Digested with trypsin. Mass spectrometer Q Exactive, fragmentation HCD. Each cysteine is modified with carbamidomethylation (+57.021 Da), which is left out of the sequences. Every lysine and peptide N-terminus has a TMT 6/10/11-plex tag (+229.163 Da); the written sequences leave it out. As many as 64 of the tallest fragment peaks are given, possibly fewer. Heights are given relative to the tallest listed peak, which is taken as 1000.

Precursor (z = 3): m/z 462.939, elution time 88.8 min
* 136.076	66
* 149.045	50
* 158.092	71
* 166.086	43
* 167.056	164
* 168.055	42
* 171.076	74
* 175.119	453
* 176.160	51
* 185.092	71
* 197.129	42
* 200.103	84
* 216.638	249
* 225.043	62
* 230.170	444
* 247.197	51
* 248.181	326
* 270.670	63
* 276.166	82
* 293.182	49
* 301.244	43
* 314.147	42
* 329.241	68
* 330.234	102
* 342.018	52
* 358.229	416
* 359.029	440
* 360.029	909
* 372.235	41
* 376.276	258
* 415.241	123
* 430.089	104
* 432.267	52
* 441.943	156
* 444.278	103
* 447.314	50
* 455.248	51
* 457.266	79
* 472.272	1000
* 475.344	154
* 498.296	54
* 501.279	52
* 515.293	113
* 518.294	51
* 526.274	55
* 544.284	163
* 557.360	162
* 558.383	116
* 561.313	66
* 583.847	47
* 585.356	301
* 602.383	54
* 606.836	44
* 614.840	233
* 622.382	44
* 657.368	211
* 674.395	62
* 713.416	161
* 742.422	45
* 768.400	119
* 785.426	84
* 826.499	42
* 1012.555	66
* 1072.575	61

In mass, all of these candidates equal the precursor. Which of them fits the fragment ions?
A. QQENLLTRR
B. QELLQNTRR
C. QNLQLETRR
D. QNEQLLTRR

Select C (QNLQLETRR). b and y ions with a match: 5 for A, 5 for B, 11 for C and 6 for D.

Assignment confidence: very strong, 99%
Peak assignments:
* 472.272 = b(2)
* 175.119 = y(1)
* 230.170 = whole tag
* 358.229 = b(1)
* 585.356 = b(3)
* 216.638 = y(3)²⁺
* 657.368 = y(5)-NH3
* 544.284 = y(4)-NH3
* 557.360 = a(3)
* 713.416 = b(4)
* 415.241 = y(3)-NH3
* 515.293 = y(8)²⁺
* 444.278 = a(2)
* 330.234 = a(1)
* 785.426 = y(6)-NH3
* 457.266 = parent-NH3³⁺
* 158.092 = y(1)-NH3
* 1012.555 = y(8)-NH3
* 561.313 = y(4)
* 674.395 = y(5)
* 432.267 = y(3)
* 455.248 = b(2)-NH3
* 826.499 = b(5)